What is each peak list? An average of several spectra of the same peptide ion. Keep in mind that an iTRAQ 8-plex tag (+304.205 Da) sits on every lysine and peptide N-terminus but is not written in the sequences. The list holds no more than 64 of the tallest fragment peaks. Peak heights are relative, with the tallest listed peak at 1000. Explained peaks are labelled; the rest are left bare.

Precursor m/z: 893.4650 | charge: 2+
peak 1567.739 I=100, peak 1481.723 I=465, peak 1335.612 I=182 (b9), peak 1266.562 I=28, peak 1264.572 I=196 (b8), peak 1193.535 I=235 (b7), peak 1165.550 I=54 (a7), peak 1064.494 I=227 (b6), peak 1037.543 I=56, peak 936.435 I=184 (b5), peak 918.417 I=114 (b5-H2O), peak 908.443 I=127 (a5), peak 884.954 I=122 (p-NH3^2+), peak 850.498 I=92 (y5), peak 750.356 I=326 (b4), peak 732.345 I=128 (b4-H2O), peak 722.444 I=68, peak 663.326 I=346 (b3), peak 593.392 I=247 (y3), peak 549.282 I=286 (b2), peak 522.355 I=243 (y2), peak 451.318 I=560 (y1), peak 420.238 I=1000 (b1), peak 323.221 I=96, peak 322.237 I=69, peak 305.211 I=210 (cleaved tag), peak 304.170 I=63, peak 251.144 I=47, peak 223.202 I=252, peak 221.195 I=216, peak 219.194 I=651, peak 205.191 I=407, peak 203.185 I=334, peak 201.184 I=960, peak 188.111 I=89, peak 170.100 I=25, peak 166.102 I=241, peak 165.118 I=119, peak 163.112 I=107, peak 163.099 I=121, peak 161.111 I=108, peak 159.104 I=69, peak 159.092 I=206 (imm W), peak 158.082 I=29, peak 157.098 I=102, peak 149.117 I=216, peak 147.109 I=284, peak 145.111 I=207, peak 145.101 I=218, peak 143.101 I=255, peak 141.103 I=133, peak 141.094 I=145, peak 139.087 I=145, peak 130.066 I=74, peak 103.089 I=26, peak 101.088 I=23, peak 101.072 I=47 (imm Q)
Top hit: DENSWQEAAK
Confidence in the match: 99%
Modified residues: only the fixed ones
Cleavages seen: 9 of 9
Residues whose order the peaks leave open: none

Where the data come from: In terms of species, the sample is from Escherichia coli. Fragment ions were generated by HCD.